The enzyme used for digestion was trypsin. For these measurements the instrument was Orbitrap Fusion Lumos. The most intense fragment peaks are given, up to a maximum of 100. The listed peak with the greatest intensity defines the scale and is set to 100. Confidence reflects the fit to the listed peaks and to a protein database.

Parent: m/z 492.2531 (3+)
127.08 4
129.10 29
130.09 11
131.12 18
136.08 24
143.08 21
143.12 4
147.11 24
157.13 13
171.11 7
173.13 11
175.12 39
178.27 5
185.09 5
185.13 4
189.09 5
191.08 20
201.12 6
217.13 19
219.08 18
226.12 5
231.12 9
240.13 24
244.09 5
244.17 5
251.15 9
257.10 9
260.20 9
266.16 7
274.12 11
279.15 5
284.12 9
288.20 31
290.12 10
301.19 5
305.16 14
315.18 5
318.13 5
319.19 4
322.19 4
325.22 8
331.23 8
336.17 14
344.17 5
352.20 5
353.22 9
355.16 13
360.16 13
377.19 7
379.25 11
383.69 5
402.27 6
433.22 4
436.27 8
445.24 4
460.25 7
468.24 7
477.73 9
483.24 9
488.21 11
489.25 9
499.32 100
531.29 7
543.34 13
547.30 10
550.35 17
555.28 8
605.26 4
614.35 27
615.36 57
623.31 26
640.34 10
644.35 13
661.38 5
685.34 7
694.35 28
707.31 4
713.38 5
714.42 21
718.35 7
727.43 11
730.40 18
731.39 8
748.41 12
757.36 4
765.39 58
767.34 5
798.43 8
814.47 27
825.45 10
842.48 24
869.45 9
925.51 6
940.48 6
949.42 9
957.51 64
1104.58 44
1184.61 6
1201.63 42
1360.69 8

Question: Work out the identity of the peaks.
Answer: 175.12 y1; 274.12 b2; 360.16 internal PFD; 488.21 internal PFDQ; 615.36 y5; 714.42 y6; 825.45 y7-NH3; 842.48 y7; 940.48 y8-NH3; 957.51 y8; 1104.58 y9; 1184.61 y10-NH3; 1201.63 y10

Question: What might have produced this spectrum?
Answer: LC(cam)PFDQVSQKPR, firm
Likely also present: KHLGPQSIDPAAIK, 3+, precursor 492.28. Ions: 147.11 y1; 260.20 y2; 266.16 b2; 331.23 y3; 379.25 b3; 402.27 y4; 436.27 b4; 499.32 y5; 614.35 y6; 661.38 b6; 727.43 y7; 748.41 b7; 814.47 y8